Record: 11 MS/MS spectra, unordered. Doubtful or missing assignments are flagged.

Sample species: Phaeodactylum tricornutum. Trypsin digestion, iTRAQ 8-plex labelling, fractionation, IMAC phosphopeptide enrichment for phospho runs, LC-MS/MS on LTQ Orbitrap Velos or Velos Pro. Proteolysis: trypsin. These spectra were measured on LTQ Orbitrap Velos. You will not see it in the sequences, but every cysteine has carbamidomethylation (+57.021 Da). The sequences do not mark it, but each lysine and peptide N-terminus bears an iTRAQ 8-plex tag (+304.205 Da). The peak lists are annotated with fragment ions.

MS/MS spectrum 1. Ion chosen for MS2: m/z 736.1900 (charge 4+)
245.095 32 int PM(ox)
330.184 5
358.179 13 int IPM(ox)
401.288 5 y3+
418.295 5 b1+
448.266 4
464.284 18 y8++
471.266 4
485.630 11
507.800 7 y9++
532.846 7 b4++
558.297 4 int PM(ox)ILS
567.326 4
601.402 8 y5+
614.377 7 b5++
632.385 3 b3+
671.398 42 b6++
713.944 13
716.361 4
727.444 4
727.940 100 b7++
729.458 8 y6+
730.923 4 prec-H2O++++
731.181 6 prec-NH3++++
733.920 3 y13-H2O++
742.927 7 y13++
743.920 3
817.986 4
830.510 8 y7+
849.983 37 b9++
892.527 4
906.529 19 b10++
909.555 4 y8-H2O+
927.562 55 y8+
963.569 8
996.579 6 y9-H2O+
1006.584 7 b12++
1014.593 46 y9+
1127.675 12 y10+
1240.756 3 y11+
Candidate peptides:
1. IVDKYNIPM(ox)ILSPTQSIILR isolated at M+3 (95%)
2. IVDKYNIP(ox)MILSPTQSIILR isolated at M+3 (5%)
The doubt is over which residue is modified.
Mods: oxidation on M9; Calculated mass: 2937.7187 Da; From protein: assimilatory sulfite reductase (ferredoxin) (PHATRDRAFT_24374, B7FRM6); Protein's organism: Phaeodactylum tricornutum; Measured neutral mass: 2940.731 Da (M+3 peak)

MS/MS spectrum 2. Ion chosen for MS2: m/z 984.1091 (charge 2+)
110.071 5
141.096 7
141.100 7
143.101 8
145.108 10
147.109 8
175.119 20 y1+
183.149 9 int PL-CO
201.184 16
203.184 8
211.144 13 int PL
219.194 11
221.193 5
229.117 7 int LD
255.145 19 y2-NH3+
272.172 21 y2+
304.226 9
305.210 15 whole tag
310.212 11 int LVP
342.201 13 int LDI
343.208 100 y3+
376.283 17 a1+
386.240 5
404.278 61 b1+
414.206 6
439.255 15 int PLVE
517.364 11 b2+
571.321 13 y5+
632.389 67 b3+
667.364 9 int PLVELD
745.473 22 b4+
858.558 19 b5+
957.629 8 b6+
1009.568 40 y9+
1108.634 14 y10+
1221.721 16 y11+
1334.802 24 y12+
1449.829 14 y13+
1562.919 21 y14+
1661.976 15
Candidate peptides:
1. VLDILVPLVELDAPR isolated at M+1 (99%)
Mods: only the fixed ones; Calculated mass: 1965.1817 Da; From protein: Uncharacterized protein (PTTT1_LOCUS49118, A0A8J9XCA2); Protein's organism: Phaeodactylum tricornutum; Measured neutral mass: 1966.204 Da (M+1 peak)

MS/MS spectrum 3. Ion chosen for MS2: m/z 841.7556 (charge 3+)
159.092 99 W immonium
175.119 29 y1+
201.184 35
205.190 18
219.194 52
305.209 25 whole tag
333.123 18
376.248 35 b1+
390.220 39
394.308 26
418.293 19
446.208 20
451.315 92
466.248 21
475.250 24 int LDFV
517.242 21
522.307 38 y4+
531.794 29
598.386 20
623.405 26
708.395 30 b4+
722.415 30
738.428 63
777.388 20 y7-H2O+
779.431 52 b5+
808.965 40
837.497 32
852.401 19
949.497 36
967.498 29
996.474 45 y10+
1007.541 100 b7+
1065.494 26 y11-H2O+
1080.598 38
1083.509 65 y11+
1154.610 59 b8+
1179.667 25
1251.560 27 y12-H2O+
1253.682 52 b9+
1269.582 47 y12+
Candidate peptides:
1. AFGQALDFVWSGSGTGDYAIR isolated at M+1 (99%)
Mods: only the fixed ones; Calculated mass: 2521.2544 Da; From protein: Coatomer subunit beta' (COPbeta2, B7FZS9); Protein's organism: Phaeodactylum tricornutum; Measured neutral mass: 2522.245 Da (M+1 peak)

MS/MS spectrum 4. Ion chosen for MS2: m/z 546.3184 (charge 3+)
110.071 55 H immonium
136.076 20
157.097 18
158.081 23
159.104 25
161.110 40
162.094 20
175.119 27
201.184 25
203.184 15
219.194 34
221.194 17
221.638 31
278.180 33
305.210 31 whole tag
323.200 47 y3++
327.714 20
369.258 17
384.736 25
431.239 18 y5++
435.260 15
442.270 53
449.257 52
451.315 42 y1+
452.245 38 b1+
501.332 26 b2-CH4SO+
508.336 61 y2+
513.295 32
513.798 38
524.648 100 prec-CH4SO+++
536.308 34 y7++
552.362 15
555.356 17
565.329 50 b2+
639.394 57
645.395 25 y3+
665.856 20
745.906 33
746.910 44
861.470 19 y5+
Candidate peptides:
1. M(ox)IPITDHGK isolated at M+1 (99%)
Mods: oxidation on M1; Calculated mass: 1634.9275 Da; From protein: LRRK2 ARM repeat domain-containing protein (PTTT1_LOCUS55057, A0A8J9XDN0); Protein's organism: Phaeodactylum tricornutum; Measured neutral mass: 1635.933 Da (M+1 peak)

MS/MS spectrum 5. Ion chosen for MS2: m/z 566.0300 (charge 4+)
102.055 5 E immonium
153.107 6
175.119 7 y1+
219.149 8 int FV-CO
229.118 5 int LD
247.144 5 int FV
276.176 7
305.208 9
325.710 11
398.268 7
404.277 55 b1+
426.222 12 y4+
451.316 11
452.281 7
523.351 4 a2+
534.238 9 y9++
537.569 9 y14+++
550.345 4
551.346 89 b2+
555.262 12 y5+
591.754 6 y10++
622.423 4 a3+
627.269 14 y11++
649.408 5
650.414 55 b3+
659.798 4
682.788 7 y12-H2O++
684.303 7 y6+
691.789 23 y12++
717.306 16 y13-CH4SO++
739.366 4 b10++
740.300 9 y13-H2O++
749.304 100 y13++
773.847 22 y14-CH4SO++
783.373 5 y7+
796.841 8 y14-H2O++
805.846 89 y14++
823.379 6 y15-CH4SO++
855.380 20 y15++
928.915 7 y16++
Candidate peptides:
1. VFVLDEADHM(ox)VEEGGHR isolated at M+1 (95%)
Mods: oxidation on M10; Calculated mass: 2259.0897 Da; From protein: RNA helicase (PTTT1_LOCUS40866, A0A8J9TUN7); Protein's organism: Phaeodactylum tricornutum; Measured neutral mass: 2260.091 Da (M+1 peak)

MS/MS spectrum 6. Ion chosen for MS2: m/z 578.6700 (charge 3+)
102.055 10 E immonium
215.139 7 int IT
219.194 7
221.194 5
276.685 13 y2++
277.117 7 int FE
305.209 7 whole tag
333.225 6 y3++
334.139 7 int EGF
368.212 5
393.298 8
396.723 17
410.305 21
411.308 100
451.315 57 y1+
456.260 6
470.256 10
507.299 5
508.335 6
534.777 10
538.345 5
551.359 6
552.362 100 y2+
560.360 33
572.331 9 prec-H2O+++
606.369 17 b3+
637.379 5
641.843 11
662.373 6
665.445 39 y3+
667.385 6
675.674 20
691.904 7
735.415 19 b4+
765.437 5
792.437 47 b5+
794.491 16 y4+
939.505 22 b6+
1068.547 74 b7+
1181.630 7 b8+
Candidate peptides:
1. TTVEGFEITK isolated at M+1 (99%)
Mods: only the fixed ones; Calculated mass: 1731.9868 Da; From protein: glycine--tRNA ligase (PTTT1_LOCUS54083, A0A8J9SY75); Protein's organism: Phaeodactylum tricornutum; Measured neutral mass: 1732.988 Da (M+1 peak)

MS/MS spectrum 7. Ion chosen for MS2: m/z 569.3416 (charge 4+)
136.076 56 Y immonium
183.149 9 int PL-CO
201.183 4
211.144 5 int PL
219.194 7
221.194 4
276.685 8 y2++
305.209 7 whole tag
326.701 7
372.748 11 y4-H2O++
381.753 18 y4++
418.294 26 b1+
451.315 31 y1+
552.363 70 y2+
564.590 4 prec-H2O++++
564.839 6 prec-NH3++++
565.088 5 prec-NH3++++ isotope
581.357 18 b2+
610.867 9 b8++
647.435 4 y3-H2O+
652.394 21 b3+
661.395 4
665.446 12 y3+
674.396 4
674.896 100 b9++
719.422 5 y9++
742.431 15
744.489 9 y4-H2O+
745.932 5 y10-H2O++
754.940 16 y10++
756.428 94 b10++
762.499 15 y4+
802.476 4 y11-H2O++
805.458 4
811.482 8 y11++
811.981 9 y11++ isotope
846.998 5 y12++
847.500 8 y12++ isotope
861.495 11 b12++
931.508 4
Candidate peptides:
1. IYALADRLQYPLTK isolated at M+1 (99%)
Mods: only the fixed ones; Calculated mass: 2272.3405 Da; From protein: CAAX prenyl protease (PTTT1_LOCUS39970, A0A8J9SF67); Protein's organism: Phaeodactylum tricornutum; Measured neutral mass: 2273.337 Da (M+1 peak)

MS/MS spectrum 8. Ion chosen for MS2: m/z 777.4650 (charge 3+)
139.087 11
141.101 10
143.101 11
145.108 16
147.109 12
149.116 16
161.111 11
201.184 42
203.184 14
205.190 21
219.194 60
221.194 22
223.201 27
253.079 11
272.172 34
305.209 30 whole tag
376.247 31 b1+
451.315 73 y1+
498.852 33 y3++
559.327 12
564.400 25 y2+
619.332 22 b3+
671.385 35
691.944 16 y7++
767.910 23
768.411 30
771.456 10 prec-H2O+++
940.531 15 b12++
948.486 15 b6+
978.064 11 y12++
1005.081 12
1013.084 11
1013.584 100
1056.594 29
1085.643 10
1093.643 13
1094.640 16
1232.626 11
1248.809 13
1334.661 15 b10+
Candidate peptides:
1. AQDSLQ(deam)GTLDKLK (95%)
Mods: deamidation on Q6; Calculated mass: 2329.3621 Da; From protein: Uncharacterized protein (PTTT1_LOCUS1265, A0A8J9X013); Protein's organism: Phaeodactylum tricornutum; Measured neutral mass: 2329.373 Da

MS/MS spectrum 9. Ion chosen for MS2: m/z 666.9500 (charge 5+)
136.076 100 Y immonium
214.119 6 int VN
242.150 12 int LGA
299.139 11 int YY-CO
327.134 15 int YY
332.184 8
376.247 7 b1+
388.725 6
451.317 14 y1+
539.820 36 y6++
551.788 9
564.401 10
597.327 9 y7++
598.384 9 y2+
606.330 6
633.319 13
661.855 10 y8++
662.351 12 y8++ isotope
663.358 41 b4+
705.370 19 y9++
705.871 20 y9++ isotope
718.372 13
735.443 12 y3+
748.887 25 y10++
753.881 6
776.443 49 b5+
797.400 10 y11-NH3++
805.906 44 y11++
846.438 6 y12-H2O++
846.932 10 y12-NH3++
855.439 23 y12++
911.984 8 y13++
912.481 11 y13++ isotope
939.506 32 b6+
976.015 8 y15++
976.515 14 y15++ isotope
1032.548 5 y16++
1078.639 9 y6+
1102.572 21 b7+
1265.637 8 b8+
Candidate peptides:
1. ATEGLYYYLGAIVNSSEDPFVHFK isolated at M+2 (99%)
Mods: only the fixed ones; Calculated mass: 3327.7277 Da; From protein: Clathrin heavy chain (CHC, B7G4Y3); Protein's organism: Phaeodactylum tricornutum; Measured neutral mass: 3329.714 Da (M+2 peak)

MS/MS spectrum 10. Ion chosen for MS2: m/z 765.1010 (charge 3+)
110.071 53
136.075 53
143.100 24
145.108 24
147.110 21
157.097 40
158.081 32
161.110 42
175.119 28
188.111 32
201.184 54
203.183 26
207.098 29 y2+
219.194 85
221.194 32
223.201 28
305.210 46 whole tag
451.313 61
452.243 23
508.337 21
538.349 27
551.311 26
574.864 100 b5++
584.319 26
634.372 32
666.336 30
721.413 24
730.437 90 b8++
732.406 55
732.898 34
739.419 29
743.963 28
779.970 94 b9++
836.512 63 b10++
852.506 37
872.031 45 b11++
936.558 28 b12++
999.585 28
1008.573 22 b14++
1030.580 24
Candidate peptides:
1. QSPKVPVDVLAQ(deam)SGATS (90%)
2. QSPKVPVDVLAQSGATS isolated at M+1 (10%)
The extra dalton could be deamidation or an isotope peak.
Mods: deamidation on Q12; Calculated mass: 2292.2787 Da; From protein: Uncharacterized protein (PTTT1_LOCUS19462, A0A8J9TKG6); Protein's organism: Phaeodactylum tricornutum; Measured neutral mass: 2292.281 Da

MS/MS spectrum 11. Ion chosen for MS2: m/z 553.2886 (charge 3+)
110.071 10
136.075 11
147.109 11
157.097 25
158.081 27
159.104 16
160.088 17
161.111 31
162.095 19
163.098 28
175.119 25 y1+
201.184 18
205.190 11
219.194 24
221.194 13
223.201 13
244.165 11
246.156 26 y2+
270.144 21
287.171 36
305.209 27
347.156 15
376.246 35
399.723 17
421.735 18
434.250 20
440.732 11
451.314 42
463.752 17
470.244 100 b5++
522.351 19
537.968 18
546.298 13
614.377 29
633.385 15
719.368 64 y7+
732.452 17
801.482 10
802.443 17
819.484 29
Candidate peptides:
1. FRDTN(deam)GSISEAR (30%)
Measured neutral mass: 1656.844 Da